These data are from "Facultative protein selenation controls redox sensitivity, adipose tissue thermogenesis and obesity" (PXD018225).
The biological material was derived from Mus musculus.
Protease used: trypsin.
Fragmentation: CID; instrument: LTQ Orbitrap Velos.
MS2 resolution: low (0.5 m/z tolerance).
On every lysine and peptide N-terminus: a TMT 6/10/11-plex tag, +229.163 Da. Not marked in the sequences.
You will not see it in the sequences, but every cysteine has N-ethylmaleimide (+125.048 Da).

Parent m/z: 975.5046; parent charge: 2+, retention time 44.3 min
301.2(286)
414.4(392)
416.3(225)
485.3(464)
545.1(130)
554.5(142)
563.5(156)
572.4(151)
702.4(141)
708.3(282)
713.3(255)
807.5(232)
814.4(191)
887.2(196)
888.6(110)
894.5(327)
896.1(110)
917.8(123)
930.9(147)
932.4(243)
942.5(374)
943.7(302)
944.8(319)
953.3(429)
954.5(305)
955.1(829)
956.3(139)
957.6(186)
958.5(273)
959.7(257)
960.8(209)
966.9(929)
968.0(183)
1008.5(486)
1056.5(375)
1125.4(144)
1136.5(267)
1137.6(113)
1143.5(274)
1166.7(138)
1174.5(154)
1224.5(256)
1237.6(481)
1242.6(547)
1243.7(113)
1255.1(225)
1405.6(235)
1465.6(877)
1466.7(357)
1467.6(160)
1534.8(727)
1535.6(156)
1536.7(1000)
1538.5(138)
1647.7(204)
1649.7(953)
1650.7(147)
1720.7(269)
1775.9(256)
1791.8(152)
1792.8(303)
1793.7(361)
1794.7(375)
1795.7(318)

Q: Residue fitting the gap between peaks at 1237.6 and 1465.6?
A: The gap comes to 228.0. The residue that fits is cysteine (C) with N-ethylmaleimide, residue mass 228.1.

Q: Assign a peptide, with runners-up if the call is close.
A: ALACTQNSVYEIQR
How sure: very high, 99%

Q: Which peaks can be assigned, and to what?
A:
ion	m/z
b1	301.2
b2	414.4
y3	416.3
b3	485.3
y4	545.1
y5	708.3
b4	713.3
y6	807.5
b5	814.4
y7	894.5
b6	942.5
prec-H2O 2+	966.9
y8	1008.5
b7	1056.5
y9	1136.5
y9 M+1	1137.6
b8	1143.5
y10	1237.6
b9	1242.6
b9 M+1	1243.7
b10	1405.6
y11	1465.6
y11 M+1	1466.7
b11	1534.8
b11 M+1	1535.6
y12	1536.7
b12	1647.7
y13	1649.7
y13 M+1	1650.7
b13	1775.9

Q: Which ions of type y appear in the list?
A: y3, y4, y5, y6, y7, y8, y9, y10, y11, y12 and y13.

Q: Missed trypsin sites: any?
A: Count: 0.